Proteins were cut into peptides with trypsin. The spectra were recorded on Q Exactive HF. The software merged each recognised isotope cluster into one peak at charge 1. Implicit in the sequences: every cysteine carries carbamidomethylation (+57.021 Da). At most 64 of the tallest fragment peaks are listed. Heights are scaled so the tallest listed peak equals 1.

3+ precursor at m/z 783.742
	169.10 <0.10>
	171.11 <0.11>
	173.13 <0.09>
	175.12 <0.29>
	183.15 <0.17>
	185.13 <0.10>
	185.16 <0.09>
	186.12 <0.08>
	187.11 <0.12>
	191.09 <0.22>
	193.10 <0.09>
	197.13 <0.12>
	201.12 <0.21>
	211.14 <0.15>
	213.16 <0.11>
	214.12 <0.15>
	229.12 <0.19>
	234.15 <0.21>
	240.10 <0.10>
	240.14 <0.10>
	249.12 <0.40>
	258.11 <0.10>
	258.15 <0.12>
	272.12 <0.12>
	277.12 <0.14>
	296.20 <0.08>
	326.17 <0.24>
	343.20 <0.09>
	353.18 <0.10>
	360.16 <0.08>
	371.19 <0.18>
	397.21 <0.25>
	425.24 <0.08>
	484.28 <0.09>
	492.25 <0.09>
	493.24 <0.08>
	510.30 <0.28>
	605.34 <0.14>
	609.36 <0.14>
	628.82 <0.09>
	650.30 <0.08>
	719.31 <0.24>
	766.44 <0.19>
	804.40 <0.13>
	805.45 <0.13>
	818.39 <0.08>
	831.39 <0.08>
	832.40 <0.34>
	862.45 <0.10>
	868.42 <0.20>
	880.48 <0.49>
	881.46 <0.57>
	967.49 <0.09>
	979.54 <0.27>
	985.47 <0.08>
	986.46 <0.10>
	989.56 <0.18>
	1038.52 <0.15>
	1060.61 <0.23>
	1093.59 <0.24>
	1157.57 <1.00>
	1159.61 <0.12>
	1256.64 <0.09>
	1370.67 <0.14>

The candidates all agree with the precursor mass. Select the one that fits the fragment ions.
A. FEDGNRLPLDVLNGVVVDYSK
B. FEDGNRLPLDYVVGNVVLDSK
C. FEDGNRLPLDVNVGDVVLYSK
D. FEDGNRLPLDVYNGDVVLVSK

C - FEDGNRLPLDVNVGDVVLYSK. The number of matched b and y ions is 11 for A, 7 for B, 15 for C and 10 for D.

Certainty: high
Ion assignments: 183.15 (LP-CO internal), 185.16 (VL-CO internal), 186.12 (VN-CO internal), 201.12 (LD-CO internal), 211.14 (LP internal), 213.16 (VL internal), 214.12 (VN internal), 229.12 (LD internal), 234.15 (y2), 249.12 (a2), 272.12 (VGD internal), 277.12 (b2), 326.17 (PLD internal), 360.16 (b6²⁺), 371.19 (VGDV internal), 397.21 (y3), 425.24 (PLDV internal), 510.30 (y4), 609.36 (y5), 628.82 (b11²⁺), 719.31 (b6), 804.40 (a7), 805.45 (y7-H2O), 832.40 (b7), 862.45 (y8-H2O), 880.48 (y8), 979.54 (y9), 1093.59 (y10), 1157.57 (b10), 1256.64 (b11), 1370.67 (b12)